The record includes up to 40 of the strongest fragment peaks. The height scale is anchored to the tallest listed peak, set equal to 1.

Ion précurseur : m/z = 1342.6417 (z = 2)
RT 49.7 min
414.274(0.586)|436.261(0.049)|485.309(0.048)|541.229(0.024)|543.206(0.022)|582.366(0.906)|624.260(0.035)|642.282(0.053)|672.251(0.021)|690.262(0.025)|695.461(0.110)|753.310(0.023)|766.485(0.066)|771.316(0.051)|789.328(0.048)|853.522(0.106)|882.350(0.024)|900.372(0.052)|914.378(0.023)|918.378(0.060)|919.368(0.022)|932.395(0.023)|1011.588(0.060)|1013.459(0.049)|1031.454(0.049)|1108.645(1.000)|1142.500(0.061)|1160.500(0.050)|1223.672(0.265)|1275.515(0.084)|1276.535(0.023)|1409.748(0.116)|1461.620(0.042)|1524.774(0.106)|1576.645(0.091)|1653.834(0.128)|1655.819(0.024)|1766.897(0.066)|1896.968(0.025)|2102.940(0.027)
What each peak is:
mz,ion
414.274,y4
436.261,int. PAPGI
485.309,y5
541.229,b6-H2O
582.366,y6
642.282,b7-H2O
695.461,y7
766.485,y8
771.316,b8-H2O
789.328,b8
853.522,y9
900.372,b9-H2O
918.378,b9
1011.588,y11
1013.459,b10-H2O
1031.454,b10
1108.645,y12
1142.500,b11-H2O
1160.500,b11
1223.672,y13
1275.515,b12
1409.748,y14
1461.620,b13
1524.774,y15
1576.645,b14
1653.834,y16
1766.897,y17
2102.940,b20
Possible peptides:
1. VEDGGTTEELEDWDPGTSALPAPGIK	99%
Modifications: none; Molecular formula: C116H178N28O45; Calculated monoisotopic mass: 2683.2501 Da; Precursor error: +7.0 ppm; Explained intensity: 94%; Bond coverage: 14 of 25; Source protein: Rhomboid-related protein 1 (RHBDL1, O75783)

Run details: Organism: Homo sapiens. The digest was prepared with trypsin. The fragments were produced by HCD.